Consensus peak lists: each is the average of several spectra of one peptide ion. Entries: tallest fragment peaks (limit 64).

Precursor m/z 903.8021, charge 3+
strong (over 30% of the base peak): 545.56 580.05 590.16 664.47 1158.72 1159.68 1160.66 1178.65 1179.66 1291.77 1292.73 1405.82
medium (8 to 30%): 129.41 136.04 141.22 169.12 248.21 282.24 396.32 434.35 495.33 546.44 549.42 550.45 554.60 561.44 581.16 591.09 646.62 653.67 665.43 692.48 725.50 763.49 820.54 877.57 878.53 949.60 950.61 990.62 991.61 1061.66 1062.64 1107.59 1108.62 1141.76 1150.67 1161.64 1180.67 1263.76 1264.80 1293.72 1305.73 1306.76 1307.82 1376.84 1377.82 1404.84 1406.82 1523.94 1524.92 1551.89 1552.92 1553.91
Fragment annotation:
248.21  y2
434.35  y4
549.42  y5
664.47  y6
763.49  y7
877.57  y8
990.62  y9
1061.66  y10
1158.72  y11
580.05  y11²⁺
1305.73  y12
653.67  y12²⁺
561.44  b4
692.48  b5
820.54  b6
949.60  b7
1107.59  b9
554.60  b9²⁺
1178.65  b10
590.16  b10²⁺
1291.77  b11
646.62  b11²⁺
1404.84  b12
1551.89  b13
1141.76  y11-NH3
1150.67  a10
1263.76  a11
550.45  y5 iso1
665.43  y6 iso1
950.61  b7 iso1
991.61  y9 iso1
1062.64  y10 iso1
1108.62  b9 iso1
1159.68  y11 iso1
1292.73  b11 iso1
Top hit: RLYQMQETGALLFPAINVN(+0.98)DSVTK
Assignment confidence: secure, 98%
PTMs: deamidation on N19 | Calculated monoisotopic mass: 2708.3844 Da | Intensity explained: 63% | Cleavages seen: 17 of 23

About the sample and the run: Derived from Zea mays. Fragmented using HCD. Fragments were measured at unit resolution, so match them within 0.5 m/z.